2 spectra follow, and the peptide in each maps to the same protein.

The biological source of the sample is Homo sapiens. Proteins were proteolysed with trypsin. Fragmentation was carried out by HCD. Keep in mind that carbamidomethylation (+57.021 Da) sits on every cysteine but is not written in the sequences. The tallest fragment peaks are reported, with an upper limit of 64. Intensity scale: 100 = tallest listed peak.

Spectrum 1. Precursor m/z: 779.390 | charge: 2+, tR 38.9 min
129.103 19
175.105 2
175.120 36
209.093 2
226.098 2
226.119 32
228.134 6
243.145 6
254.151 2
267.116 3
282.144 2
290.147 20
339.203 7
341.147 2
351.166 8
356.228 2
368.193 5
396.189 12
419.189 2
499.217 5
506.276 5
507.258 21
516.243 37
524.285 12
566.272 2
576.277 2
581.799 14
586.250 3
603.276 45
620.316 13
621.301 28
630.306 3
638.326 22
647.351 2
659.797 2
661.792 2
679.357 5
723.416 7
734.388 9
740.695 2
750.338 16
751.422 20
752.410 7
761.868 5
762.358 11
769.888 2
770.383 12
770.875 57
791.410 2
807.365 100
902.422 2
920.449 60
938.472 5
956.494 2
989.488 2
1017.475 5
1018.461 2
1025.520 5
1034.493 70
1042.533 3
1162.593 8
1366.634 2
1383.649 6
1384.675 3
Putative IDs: {"(-17.03)-QGLNKNLGFSPEDR": "very high, 99%"}
Peak annotations: 175.12 [y1] | 290.15 [y2] | 419.19 [y3] | 516.24 [y4] | 603.28 [y5] | 750.34 [y6] | 807.37 [y7] | 920.45 [y8] | 1034.49 [y9] | 1162.59 [y10] | 581.80 [y10 2+] | 282.14 [b3] | 396.19 [b4] | 524.29 [b5] | 638.33 [b6] | 751.42 [b7] | 1042.53 [b10] | 1383.65 [b13] | 499.22 [y4-NH3] | 586.25 [y5-NH3] | 1017.48 [y9-NH3] | 630.31 [y11-NH3 2+] | 506.28 [b5-H2O] | 507.26 [b5-NH3] | 620.32 [b6-H2O] | 621.30 [b6-NH3] | 734.39 [b7-NH3] | 791.41 [b8-NH3] | 938.47 [b9-NH3] | 1025.52 [b10-NH3] | 1366.63 [b13-NH3] | 254.15 [a3] | 368.19 [a4] | 723.42 [a7] | 770.38 [precursor-H2O 2+] | 770.88 [precursor-NH3 2+] | 228.13 [int. LN] | 243.15 [int. NK] | 356.23 [int. LNK]

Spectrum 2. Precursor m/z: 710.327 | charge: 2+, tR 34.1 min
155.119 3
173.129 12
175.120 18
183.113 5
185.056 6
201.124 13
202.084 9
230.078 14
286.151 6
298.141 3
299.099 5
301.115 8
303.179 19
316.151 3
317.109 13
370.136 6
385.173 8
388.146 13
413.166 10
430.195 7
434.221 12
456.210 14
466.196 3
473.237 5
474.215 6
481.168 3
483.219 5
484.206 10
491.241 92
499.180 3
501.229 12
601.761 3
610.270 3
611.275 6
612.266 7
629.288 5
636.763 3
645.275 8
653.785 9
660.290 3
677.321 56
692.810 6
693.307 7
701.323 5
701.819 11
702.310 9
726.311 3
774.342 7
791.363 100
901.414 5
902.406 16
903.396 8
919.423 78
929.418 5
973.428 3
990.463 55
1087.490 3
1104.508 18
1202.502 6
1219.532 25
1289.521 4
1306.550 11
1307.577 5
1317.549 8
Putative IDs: {"LSN(+0.98)NAQNWGMQR": "very high, 99%"}
Peak annotations: 175.12 [y1] | 303.18 [y2] | 434.22 [y3] | 491.24 [y4] | 677.32 [y5] | 791.36 [y6] | 919.42 [y7] | 990.46 [y8] | 1104.51 [y9] | 1219.53 [y10] | 610.27 [y10 2+] | 653.79 [y11 2+] | 201.12 [b2] | 316.15 [b3] | 430.20 [b4] | 501.23 [b5] | 629.29 [b6] | 929.42 [b8] | 286.15 [y2-NH3] | 474.22 [y4-NH3] | 660.29 [y5-NH3] | 774.34 [y6-NH3] | 973.43 [y8-NH3] | 1202.50 [y10-NH3] | 601.76 [y10-NH3 2+] | 645.28 [y11-NH3 2+] | 183.11 [b2-H2O] | 298.14 [b3-H2O] | 413.17 [b4-NH3] | 483.22 [b5-H2O] | 484.21 [b5-NH3] | 611.28 [b6-H2O] | 612.27 [b6-NH3] | 726.31 [b7-NH3] | 173.13 [a2] | 473.24 [a5] | 901.41 [a8] | 701.32 [precursor-H2O 2+] | 701.82 [precursor-NH3 2+] | 202.08 [int. N(+0.98)N-CO] | 230.08 [int. N(+0.98)N] | 299.10 [int. SN(+0.98)N-H2O] | 301.12 [int. N(+0.98)NA] | 317.11 [int. SN(+0.98)N] | 388.15 [int. SN(+0.98)NA]

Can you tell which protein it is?
Bifunctional 3'-phosphoadenosine 5'-phosphosulfate synthase 1 (PAPSS1, O43252).

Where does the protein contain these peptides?
LSNNAQNWGMQR (13-24), QGLNKNLGFSPEDR (93-106).

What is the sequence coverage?
26 out of 624 residues (4%).